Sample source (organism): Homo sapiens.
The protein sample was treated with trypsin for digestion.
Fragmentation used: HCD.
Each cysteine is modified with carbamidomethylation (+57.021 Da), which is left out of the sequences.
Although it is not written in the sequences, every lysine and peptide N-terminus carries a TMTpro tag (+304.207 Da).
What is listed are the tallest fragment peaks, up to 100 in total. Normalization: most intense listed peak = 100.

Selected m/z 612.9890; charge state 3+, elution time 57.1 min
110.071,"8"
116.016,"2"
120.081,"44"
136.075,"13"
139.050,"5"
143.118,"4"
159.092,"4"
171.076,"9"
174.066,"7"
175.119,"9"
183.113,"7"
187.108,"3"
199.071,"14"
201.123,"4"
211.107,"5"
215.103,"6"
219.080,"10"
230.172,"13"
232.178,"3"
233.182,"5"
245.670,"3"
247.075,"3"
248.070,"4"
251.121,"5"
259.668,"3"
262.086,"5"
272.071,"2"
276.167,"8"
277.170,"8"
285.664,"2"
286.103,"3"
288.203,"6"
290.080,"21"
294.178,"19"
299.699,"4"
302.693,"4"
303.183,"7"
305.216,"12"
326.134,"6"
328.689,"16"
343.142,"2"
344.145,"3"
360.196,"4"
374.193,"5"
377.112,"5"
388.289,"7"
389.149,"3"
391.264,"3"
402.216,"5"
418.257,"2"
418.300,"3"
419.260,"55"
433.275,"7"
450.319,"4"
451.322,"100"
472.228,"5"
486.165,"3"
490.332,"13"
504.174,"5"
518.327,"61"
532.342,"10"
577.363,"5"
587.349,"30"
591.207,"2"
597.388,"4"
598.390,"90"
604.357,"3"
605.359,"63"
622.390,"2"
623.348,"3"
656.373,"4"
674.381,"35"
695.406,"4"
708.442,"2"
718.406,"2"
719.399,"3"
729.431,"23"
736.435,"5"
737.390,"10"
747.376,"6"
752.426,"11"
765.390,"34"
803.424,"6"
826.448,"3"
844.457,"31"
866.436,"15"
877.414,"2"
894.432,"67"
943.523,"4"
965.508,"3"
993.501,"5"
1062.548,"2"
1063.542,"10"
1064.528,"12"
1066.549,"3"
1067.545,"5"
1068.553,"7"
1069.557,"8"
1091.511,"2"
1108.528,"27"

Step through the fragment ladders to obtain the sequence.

The uncharged mass of the precursor at m/z 612.9890 (3+) is 1835.945 Da.

y ions in order from the C-terminus, measured from water plus a proton (19.018):
y1 451.322: +432.304 = K(+304.21)
y2 598.390: +147.068 = F
y3 729.431: +131.041 = M
y4 844.457: +115.026 = D
y5 943.523: +99.066 = V
Interval from the last y ion to the full peptide (MH+): 893.43 = a gap, not read here

b ions, from the N-terminus, starting at a proton (1.007):
b1 419.260: +418.253 = N with the terminal +304.21
b2 518.327: +99.067 = V
b3 605.359: +87.032 = S
b4 765.390: +160.031 = C(+57.02)
b5 894.432: +129.042 = E
b6 993.501: +99.069 = V
b7 1108.528: +115.027 = D
From: last b ion; to: whole peptide (MH+ - H2O); difference: 710.41 = a gap, not read here

The matched peptide is NVSCEVDMFK, calculated mass 1835.941 Da.

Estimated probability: 99%
Explained peaks: 120.081 Imm-F, 187.108 int. VS, 215.103 int. VD, 219.080 int. DM-CO, 247.075 int. DM, 248.070 int. SC, 262.086 int. CE-CO, 272.071 int. CE-H2O, 290.080 int. CE, 299.699 y2 2+, 305.216 whole tag, 326.134 int. EVD-H2O, 344.145 int. EVD, 377.112 int. SCE, 389.149 int. CEV, 391.264 a1, 419.260 b1, 451.322 y1, 490.332 a2, 504.174 int. CEVD, 518.327 b2, 577.363 a3, 587.349 b3-H2O, 598.390 y2, 605.359 b3, 729.431 y3, 737.390 a4, 747.376 b4-H2O, 765.390 b4, 826.448 y4-H2O, 844.457 y4, 866.436 a5, 877.414 b5-NH3, 894.432 b5, 943.523 y5, 965.508 a6, 993.501 b6, 1091.511 b7-NH3, 1108.528 b7